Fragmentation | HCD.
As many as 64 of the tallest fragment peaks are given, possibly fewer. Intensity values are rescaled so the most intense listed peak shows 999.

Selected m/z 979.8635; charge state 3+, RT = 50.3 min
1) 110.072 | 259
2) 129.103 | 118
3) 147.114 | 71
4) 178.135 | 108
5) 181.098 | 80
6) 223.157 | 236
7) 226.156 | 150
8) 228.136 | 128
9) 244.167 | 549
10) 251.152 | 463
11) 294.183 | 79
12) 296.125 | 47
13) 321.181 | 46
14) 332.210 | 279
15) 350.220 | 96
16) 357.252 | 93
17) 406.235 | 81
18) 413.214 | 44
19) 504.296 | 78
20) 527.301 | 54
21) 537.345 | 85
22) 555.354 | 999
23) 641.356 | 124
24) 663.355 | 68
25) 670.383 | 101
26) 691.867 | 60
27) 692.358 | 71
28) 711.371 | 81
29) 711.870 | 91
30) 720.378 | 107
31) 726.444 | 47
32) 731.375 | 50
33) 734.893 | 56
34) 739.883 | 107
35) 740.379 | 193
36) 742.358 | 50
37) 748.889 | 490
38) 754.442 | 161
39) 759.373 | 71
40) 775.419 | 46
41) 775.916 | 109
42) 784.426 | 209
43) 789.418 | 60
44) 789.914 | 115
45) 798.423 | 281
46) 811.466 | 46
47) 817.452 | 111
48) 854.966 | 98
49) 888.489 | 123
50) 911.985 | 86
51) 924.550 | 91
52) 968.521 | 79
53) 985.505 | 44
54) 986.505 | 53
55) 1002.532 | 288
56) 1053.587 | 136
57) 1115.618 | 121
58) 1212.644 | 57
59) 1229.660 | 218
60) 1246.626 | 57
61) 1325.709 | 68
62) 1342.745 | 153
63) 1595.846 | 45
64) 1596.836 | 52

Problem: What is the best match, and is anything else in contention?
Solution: HLVGPHLGLETGNGGGVINLNAFDPTLPK [99%]

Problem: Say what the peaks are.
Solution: 110.072 [H immonium], 129.103 [y1-H2O], 147.114 [y1], 223.157 [a2], 226.156 [y2-H2O], 228.136 [int IN], 244.167 [y2], 251.152 [b2], 321.181 [b6²⁺], 332.210 [b3-H2O], 350.220 [b3], 357.252 [y3], 406.235 [b8²⁺], 413.214 [int NLNA], 504.296 [b5], 527.301 [b10²⁺], 537.345 [y5-H2O], 555.354 [y5], 641.356 [b6], 663.355 [b13²⁺], 670.383 [y6], 691.867 [b14²⁺], 711.371 [b15-H2O²⁺], 711.870 [b15-NH3²⁺], 720.378 [b15²⁺], 726.444 [a7], 739.883 [b16-H2O²⁺], 740.379 [b16-NH3²⁺], 748.889 [b16²⁺], 754.442 [b7], 789.418 [b17-H2O²⁺], 789.914 [b17-NH3²⁺], 798.423 [b17²⁺], 811.466 [b8], 817.452 [y7], 854.966 [b18²⁺], 888.489 [y8], 911.985 [b19²⁺], 924.550 [b9], 968.521 [b20²⁺], 985.505 [y9-NH3], 986.505 [y9-NH3 13C], 1002.532 [y9], 1053.587 [b10], 1115.618 [y10], 1212.644 [y11-NH3], 1229.660 [y11], 1325.709 [b13], 1342.745 [y12], 1595.846 [b17], 1596.836 [b17 13C]

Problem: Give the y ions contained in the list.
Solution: y1, y2, y3, y5, y6, y7, y8, y9, y10, y11 and y12.

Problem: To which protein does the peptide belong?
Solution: Oxaloacetate tautomerase FAHD2B, mitochondrial (FAHD2B, Q6P2I3), residues 36 to 64; the same sequence is also encoded elsewhere (other genes: 1).